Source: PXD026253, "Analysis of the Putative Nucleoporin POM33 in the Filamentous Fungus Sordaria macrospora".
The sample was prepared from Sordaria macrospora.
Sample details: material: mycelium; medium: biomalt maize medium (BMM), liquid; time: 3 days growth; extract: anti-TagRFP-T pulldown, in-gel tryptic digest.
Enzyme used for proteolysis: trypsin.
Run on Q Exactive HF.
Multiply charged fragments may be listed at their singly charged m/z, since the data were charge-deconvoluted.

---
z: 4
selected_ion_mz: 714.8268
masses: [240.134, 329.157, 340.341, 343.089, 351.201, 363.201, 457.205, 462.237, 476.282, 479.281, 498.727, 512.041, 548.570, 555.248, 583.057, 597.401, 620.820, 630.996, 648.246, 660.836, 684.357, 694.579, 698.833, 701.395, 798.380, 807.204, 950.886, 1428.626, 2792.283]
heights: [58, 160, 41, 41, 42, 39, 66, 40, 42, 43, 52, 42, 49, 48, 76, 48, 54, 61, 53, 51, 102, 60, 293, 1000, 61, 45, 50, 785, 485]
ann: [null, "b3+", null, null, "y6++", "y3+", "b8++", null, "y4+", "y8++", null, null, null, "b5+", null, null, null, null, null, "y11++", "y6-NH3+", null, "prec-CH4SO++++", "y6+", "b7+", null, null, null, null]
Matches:
  GRDPEKDDM[Oxidation]NSFQM[Oxidation]TDQKPQLSTR | 90%
Modified residues: oxidation on M9 and oxidation on M14 | Molecular formula: C115H186N36O45S2 | Mass error: -1.2 ppm | Matched intensity: 49% | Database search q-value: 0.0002 | Source protein: Uncharacterized protein (SMACR_01586, A0A8S8ZWQ7) | Residues: 336-359 | Species: Sordaria macrospora | Observed mass: 2855.278 Da | Order not fixed by the main ion series: G1-D3, P4-E5, K6-D7, M9-Q13, M14-D16, Q17-K18, P19-Q20, S22-R24